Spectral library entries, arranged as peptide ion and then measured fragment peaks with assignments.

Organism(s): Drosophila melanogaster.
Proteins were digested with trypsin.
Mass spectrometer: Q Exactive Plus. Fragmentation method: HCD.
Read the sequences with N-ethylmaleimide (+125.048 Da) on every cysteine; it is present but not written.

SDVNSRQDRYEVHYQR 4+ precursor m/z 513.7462
ion 145.097: 69.0
ion 147.113: 18.4
ion 155.082: 8.4
ion 157.061: 17.6
ion 173.092: 40.3
ion 173.129: 10.0
ion 175.072: 11.8 a2
ion 175.119: 48.5 y1
ion 187.071: 8.3
ion 200.139: 18.2
ion 201.087: 10.3
ion 203.066: 19.8 b2
ion 213.087: 11.5
ion 223.155: 13.6
ion 224.813: 13.0
ion 227.103: 11.7
ion 231.097: 12.7
ion 249.638: 28.0
ion 251.150: 25.6
ion 302.153: 18.1 y4++
ion 303.177: 11.7 y2
ion 351.687: 9.1 y5++
ion 355.197: 8.3
ion 370.687: 17.6
ion 384.194: 9.6 y8+++
ion 401.214: 32.3
ion 412.680: 10.4
ion 434.260: 8.6
ion 463.232: 68.7 y14++++
ion 463.483: 36.5 y14++++ M+1
ion 463.534: 13.8
ion 463.868: 19.1
ion 466.241: 46.8 y3
ion 495.256: 22.1
ion 498.267: 75.6
ion 503.738: 8.8
ion 505.252: 12.4
ion 507.253: 9.2
ion 509.245: 26.9 precursor-H2O++++
ion 509.494: 13.9 precursor-NH3++++
ion 575.791: 10.0 y8++
ion 578.608: 15.9
ion 584.283: 31.3 y13+++
ion 584.952: 17.6
ion 603.305: 13.6 y4
ion 609.298: 15.1
ion 611.633: 11.9
ion 617.307: 100.0 y14+++
ion 620.591: 9.0
ion 620.922: 11.7
ion 643.316: 11.2
ion 644.319: 12.8
ion 649.976: 13.8
ion 654.822: 12.9
ion 655.322: 14.9
ion 655.649: 75.0 y15+++
ion 667.837: 13.4
ion 675.806: 38.2 b11++
ion 694.798: 22.9
ion 711.343: 10.2
ion 725.339: 53.5 b12++
ion 777.354: 27.6
ion 786.328: 15.6
ion 793.866: 10.6 b13++
Estimated probability: 0.99

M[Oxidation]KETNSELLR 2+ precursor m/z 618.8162
ion 86.097: 31.2 imm. L/I
ion 87.056: 25.7 imm. N
ion 97.170: 51.0
ion 101.071: 13.3
ion 110.072: 20.0
ion 129.066: 9.8
ion 129.103: 61.6
ion 130.086: 9.3
ion 147.077: 7.5
ion 147.113: 20.7
ion 159.113: 22.4
ion 165.070: 7.5
ion 173.128: 11.2
ion 175.119: 27.3 y1
ion 184.108: 13.1
ion 187.108: 15.8
ion 201.122: 7.4
ion 211.119: 7.8
ion 212.140: 31.1 b2-CH4SO
ion 220.849: 7.0
ion 224.848: 16.5
ion 236.278: 7.3
ion 240.134: 9.3
ion 243.109: 7.5
ion 246.180: 8.0
ion 258.145: 14.4
ion 261.090: 10.9
ion 261.156: 13.3
ion 276.138: 47.7 b2
ion 306.143: 7.5
ion 312.972: 7.7
ion 341.180: 9.5 b3-CH4SO
ion 358.429: 7.2
ion 359.264: 8.0
ion 401.286: 11.2 y3
ion 405.180: 21.7 b3
ion 461.272: 18.5
ion 465.254: 7.6
ion 481.571: 7.3
ion 530.330: 11.7 y4
ion 543.777: 15.5
ion 545.300: 11.6 y9++
ion 564.289: 16.5
ion 569.284: 11.6
ion 569.793: 8.7
ion 572.801: 13.3
ion 577.812: 13.7
ion 578.307: 16.4
ion 586.817: 91.0 precursor-CH4SO++
ion 592.789: 7.8
ion 601.338: 7.8
ion 609.812: 36.0 precursor-H2O++
ion 715.821: 12.2
ion 718.408: 8.6
ion 721.036: 8.0
ion 723.328: 7.8
ion 731.404: 23.2 y6
ion 819.457: 34.6
ion 832.451: 64.1 y7
ion 832.872: 15.4
ion 961.496: 100.0 y8
ion 980.590: 9.4
ion 1089.597: 13.1 y9
ion 1121.511: 8.8
Estimated probability: 0.99